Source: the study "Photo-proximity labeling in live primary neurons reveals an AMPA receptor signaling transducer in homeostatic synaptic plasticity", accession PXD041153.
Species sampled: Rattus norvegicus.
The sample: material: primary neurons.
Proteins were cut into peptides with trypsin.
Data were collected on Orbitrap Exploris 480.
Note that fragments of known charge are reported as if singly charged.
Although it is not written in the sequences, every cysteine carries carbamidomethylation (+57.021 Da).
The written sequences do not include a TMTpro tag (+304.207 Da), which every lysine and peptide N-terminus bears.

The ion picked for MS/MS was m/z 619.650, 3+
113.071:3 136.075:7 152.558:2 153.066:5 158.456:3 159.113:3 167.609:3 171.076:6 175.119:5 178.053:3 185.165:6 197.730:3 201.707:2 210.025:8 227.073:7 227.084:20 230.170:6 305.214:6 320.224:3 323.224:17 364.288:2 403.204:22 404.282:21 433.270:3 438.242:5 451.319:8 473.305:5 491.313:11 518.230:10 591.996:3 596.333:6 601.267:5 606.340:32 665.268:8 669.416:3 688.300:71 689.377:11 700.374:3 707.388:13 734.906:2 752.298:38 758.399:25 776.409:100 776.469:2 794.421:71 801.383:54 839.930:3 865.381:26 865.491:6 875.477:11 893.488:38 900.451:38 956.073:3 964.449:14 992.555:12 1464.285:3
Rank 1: VSDTSVVLSM[Oxidation]DNNR, 99%
Modifications: oxidation on M10; Calculated monoisotopic mass: 1855.9270 Da; Matched intensity: 78%; Backbone bonds with an ion: 12 of 13; Measured neutral mass: 1855.928 Da; Peptide ends: one end was not made by the enzyme; Residues the ladder does not order: none
Matched peaks: 175.119 y1 | 305.214 cleaved tag | 403.204 y3 | 404.282 b1 | 473.305 b2-H2O | 491.313 b2 | 518.230 y4 | 601.267 y5-CH4SO | 606.340 b3 | 665.268 y5 | 688.300 y6-CH4SO | 689.377 b4-H2O | 707.388 b4 | 752.298 y6 | 776.409 b5-H2O | 794.421 b5 | 801.383 y7-CH4SO | 865.381 y7 | 865.491 a6 | 875.477 b6-H2O | 893.488 b6 | 900.451 y8-CH4SO | 964.449 y8 | 992.555 b7